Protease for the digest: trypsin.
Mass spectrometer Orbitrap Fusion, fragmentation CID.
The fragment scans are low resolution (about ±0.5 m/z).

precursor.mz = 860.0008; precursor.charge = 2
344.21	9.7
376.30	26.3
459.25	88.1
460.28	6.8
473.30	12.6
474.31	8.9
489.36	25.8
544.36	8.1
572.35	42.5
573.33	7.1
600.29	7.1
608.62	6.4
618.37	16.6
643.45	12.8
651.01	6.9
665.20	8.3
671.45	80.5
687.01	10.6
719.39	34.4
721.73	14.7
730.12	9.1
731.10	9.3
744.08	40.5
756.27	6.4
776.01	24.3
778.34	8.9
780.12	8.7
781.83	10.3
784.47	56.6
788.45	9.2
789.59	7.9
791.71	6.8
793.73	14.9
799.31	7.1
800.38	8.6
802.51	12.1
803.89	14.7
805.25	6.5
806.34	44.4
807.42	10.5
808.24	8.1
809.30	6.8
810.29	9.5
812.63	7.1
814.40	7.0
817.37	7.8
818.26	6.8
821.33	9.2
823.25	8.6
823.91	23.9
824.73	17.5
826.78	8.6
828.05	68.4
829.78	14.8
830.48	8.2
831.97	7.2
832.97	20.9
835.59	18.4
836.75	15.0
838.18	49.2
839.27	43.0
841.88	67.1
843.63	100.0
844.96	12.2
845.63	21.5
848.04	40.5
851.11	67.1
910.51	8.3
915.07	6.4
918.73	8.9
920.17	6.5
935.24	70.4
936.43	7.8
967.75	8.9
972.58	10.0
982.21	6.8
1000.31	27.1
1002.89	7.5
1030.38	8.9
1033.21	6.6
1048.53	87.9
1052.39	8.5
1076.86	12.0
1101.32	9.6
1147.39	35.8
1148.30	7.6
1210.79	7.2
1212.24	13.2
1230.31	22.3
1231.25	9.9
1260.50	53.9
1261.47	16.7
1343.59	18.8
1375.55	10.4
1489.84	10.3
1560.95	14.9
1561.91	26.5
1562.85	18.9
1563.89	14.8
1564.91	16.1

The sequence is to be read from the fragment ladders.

Given a precursor m/z of 860.0008 and a charge of 2+, the neutral mass equals 1717.987 Da.

y ladder, read from the C-terminal end, beginning with water plus a proton (19.018):
y1 376.30: +357.28 = K(+229.16)
y2 489.36: +113.06 = L/I
y3 618.37: +129.01 = E
y4 719.39: +101.02 = T
y6 935.24: +215.85 = maybe D + T, or E + S; order not shown
y7 1048.53: +113.29 = L/I
y8 1147.39: +98.86 = V
y9 1260.50: +113.11 = L/I
y10 1375.55: +115.05 = D
Final y -> MH+: 343.44 = N with the terminal +229.16

b-ion series, N-terminus onward, starting at 1.007 (a proton):
b1 344.21: +343.20 = N with the terminal +229.16
b2 459.25: +115.04 = D
b3 572.35: +113.10 = L/I
b4 671.45: +99.10 = V
b5 784.47: +113.02 = L/I
b7 1000.31: +215.84 = maybe D + T, or E + S; order not shown
b 1343.59: +343.28 = a gap (residues unknown)
Final b -> MH+ less water: 357.39 = K(+229.16)

Together the steps give (tmt)-NDLVL[215.84 Da]TELK(tmt), with each open stretch written as its mass. Any L could be I.

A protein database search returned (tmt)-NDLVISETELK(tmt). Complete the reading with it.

SE accounts for the 215.84 gap (calc. 216.075).
Calculated mass 1717.987 Da; observed 1717.987 Da.

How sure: high
Annotation: b1 at 344.21, y1 at 376.30, b2 at 459.25, b2 iso1 at 460.28, y2 at 489.36, a3 at 544.36, b3 at 572.35, b3 iso1 at 573.33, y3-H2O at 600.29, y3 at 618.37, a4 at 643.45, b4 at 671.45, y4 at 719.39, b5 at 784.47, y5-H2O at 830.48, p-H2O 2+ at 851.11, y6 at 935.24, y6 iso1 at 936.43, b7 at 1000.31, y7 at 1048.53, y8 at 1147.39, y8 iso1 at 1148.30, y9 at 1260.50, y9 iso1 at 1261.47, b10 at 1343.59, y10 at 1375.55